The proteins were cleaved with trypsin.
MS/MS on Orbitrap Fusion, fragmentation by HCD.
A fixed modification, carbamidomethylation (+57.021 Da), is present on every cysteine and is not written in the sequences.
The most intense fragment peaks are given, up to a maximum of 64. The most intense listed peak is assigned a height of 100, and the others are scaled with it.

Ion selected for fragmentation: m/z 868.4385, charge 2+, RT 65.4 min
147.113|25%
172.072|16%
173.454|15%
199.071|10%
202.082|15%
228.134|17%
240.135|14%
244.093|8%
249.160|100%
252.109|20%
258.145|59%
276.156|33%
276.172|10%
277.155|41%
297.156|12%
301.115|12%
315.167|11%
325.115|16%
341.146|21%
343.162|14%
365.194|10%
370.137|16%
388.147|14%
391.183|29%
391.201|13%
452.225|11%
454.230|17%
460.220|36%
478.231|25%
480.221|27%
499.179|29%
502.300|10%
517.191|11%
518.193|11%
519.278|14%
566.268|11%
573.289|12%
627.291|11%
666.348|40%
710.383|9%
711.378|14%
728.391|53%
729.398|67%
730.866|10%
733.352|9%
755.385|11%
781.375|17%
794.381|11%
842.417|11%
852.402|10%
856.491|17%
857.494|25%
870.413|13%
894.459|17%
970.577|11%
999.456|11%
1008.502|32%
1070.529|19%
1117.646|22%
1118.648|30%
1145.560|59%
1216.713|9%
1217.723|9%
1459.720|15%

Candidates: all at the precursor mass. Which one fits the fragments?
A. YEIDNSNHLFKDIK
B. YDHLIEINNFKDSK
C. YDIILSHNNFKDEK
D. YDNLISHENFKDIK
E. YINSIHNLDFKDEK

Option E. The b and y ions that match come to 1 for A, 2 for B, 8 for C, 2 for D and 17 for E.

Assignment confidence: 0.99
Identified fragments: 147.11 is y1; 276.16 is y2; 391.18 is y3; 519.28 is y4; 666.35 is y5; 781.38 is y6; 894.46 is y7; 1008.50 is y8; 1145.56 is y9; 573.29 is y9^2; 1459.72 is y12; 277.16 is b2; 391.20 is b3; 478.23 is b4; 842.42 is b7; 1070.53 is b9; 730.87 is b12^2; 258.15 is y2-H2O; 460.22 is b4-H2O; 249.16 is a2; 202.08 is int NS; 228.13 is int IN; 252.11 is int HN; 276.17 is int FK; 297.16 is int INS-H2O; 315.17 is int INS; 343.16 is int NLD; 365.19 is int IHN; 452.23 is int NSIH; 480.22 is int HNLD